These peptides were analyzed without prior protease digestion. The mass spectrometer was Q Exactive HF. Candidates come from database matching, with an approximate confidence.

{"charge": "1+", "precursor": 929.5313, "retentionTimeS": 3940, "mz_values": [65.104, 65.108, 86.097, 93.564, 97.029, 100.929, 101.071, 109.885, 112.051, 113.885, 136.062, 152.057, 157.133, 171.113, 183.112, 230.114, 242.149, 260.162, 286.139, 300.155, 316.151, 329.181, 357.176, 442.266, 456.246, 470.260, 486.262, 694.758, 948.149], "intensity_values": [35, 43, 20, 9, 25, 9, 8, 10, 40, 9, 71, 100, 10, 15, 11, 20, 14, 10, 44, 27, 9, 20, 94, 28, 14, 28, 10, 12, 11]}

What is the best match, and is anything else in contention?
GLDAIVTQL (prob. 99%)

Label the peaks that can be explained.
86.097 = Imm-L/I, 101.071 = Imm-Q, 171.113 = b2, 242.149 = y2-H2O, 260.162 = y2, 286.139 = b3, 300.155 = LDA internal, 329.181 = a4, 357.176 = b4, 442.266 = y4-H2O, 470.260 = b5